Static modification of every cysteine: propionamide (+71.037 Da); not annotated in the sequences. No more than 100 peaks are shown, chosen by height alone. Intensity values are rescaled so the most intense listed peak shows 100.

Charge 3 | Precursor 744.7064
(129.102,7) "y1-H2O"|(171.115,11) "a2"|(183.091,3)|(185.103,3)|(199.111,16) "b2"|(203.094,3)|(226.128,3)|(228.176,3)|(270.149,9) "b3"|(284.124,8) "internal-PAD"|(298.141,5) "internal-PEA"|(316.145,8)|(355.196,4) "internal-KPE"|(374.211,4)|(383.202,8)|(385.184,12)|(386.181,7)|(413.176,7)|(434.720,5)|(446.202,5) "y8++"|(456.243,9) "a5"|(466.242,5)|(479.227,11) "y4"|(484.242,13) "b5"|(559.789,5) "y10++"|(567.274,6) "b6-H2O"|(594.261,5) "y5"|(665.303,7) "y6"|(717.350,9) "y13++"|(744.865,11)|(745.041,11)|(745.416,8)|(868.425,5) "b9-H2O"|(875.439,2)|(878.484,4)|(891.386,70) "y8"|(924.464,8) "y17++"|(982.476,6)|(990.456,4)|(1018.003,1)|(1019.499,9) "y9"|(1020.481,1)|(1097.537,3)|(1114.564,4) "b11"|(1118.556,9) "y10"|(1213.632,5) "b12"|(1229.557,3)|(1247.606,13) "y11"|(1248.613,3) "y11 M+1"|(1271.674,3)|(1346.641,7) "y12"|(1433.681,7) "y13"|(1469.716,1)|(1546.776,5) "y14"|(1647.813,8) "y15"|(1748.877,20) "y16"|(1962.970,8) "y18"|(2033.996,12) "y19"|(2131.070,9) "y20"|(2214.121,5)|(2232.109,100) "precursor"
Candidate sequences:
* TPADVTTLSVEVKPEADCTGK (confidence 99%)
Chemical formula: C94H158N24O36S
Precursor error: -0.8 ppm
Intensity explained: 77%
Bonds covered: 16 of 20
Neutral mass: 2231.097 Da

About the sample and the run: Derived from Dicentrarchus labrax. Sample details: run type: pooled QC. Digestion was done with trypsin. Measurements were performed with TripleTOF 5600 as the instrument.